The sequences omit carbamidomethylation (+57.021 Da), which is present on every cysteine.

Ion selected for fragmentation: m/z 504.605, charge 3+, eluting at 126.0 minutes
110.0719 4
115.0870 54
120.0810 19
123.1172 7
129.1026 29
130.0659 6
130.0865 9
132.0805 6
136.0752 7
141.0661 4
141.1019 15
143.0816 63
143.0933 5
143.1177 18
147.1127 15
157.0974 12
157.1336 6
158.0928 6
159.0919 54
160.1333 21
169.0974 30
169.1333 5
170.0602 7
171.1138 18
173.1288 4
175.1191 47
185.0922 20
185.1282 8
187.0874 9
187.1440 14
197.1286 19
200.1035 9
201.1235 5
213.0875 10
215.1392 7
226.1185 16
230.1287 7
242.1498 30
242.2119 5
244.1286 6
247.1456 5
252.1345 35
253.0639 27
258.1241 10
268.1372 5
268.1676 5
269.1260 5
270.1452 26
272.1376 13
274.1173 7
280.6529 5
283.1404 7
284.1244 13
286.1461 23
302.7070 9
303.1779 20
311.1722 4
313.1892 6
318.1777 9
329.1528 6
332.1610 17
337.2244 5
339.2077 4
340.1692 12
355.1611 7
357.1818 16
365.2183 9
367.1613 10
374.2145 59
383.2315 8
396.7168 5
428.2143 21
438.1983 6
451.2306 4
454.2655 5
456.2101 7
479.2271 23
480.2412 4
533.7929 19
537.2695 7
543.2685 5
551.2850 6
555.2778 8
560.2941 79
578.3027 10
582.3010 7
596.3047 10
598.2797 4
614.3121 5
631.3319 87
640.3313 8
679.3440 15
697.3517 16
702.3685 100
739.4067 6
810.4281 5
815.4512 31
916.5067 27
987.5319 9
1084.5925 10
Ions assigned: y(1) (175.12), y(2) (303.18), y(3) (374.21), y(4) (560.29), y(4)++ (280.65), y(5) (631.33), y(6) (702.37), y(7) (815.45), y(8) (916.51), y(9) (987.53), y(10) (1084.59), b(2) (143.08), b(3) (242.15), b(4) (313.19), b(5) (428.21), b(7) (596.30), b(8) (697.35), y(1)-NH3 (158.09), y(4)-NH3 (543.27), y(4)-NH3++ (272.14), y(10)-H2O++ (533.79), b(8)-H2O (679.34), a(2) (115.09), internal PA-CO (141.10), internal AV-CO (143.12), internal LA-CO (157.13), internal PA (169.10), internal AV (171.11), internal DP-CO (185.09), internal LA (185.13), internal TL-CO (187.14), internal TL-H2O (197.13), internal AQ (200.10), internal DP (213.09), internal TL (215.14), internal AW-CO (230.13), internal PAT-H2O (252.13), internal AW (258.12), internal PAT (270.15), internal ADP (284.12), internal ADPA (355.16), internal PATL (383.23), internal PATLA (454.27), imm. W (159.09)
Candidate: AAVADPATLAAWAQR
Estimated confidence: confident
PTMs: none; Chemical formula: C67H106N20O20; Theoretical neutral mass: 1510.7892 Da; Explained intensity: 68%; Protein: Myosin-11 (nmy-1, Q20641); Protein positions: 12-26; Precursor neutral mass: 1510.793 Da; Residues the ladder does not order: none

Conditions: Species in the dataset: Caenorhabditis elegans and Homo sapiens. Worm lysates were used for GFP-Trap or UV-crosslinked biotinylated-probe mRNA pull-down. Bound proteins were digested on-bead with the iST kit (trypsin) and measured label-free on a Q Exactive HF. The digestion used trypsin. The measurements used Q Exactive HF as the mass spectrometer and HCD for fragmentation.